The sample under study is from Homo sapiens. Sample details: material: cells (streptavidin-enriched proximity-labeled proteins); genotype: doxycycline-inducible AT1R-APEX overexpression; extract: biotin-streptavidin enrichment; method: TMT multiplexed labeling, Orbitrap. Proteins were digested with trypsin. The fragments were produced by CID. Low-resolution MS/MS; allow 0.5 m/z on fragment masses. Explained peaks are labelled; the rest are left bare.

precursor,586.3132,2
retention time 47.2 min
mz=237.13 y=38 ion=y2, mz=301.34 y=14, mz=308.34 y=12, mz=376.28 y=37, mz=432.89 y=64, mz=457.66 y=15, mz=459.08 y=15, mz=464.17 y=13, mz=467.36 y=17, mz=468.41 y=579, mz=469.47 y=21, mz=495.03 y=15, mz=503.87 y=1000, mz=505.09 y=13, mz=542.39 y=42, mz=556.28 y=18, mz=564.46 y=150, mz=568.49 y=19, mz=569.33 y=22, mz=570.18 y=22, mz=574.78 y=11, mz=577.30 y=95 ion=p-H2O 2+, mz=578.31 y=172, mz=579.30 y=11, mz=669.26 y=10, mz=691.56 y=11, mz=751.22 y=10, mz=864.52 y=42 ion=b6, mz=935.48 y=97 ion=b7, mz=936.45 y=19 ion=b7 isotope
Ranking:
1. (tmt)-AYSEALAAF 90%
Mods: a TMT 6/10/11-plex tag on the N-terminus
Calculated monoisotopic mass: 1170.6124 Da
Explained intensity: 11%
Species: Homo sapiens
Peptide ends: one end was not made by the enzyme